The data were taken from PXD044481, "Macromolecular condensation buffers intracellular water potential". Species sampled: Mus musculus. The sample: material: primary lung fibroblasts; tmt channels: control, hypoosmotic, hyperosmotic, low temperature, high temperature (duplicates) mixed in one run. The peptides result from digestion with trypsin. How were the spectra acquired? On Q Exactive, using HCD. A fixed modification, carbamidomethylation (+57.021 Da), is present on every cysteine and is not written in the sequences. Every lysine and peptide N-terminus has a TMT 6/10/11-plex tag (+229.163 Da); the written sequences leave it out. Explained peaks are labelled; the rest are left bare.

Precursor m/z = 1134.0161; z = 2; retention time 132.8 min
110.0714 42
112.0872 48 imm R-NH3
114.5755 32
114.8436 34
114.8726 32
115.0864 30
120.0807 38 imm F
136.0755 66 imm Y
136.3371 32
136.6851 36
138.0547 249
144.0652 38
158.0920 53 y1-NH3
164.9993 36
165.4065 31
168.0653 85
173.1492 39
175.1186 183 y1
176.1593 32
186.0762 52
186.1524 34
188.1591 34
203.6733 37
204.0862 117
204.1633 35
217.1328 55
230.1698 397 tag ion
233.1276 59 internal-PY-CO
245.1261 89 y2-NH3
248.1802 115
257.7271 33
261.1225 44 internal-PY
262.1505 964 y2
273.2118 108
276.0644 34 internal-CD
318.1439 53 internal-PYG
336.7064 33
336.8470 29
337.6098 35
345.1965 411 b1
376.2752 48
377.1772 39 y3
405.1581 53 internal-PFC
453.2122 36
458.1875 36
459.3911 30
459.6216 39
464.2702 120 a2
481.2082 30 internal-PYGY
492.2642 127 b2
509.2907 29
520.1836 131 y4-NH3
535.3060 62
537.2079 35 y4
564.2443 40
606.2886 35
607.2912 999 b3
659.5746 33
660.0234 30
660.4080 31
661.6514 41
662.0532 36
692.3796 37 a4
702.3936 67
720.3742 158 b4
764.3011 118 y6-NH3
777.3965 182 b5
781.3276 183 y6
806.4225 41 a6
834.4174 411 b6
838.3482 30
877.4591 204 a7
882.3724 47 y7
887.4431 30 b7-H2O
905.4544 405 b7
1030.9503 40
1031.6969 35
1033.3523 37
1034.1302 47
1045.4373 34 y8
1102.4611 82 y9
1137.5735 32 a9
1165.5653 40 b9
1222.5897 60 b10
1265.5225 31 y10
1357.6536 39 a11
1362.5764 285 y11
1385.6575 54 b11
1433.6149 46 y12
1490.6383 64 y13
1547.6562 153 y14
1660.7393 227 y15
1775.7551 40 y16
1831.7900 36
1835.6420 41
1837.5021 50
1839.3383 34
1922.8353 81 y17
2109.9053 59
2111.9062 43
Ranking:
#1 DFDLGGAPYGYTPFCDSR - firm
PTMs: only the fixed ones
Formula: C99[13C]4H144N23[15N]O32S
Monoisotopic mass: 2266.0204 Da
Precursor mass error: -1.2 ppm
Share of listed intensity explained: 74%
Backbone bonds with an ion: 16 of 17
Protein: UDP-glucose:glycoprotein glucosyltransferase 1 (Uggt2, E9Q4X2)
Location: 1335-1352
Protein's organism: Mus musculus
Precursor neutral mass: 2266.018 Da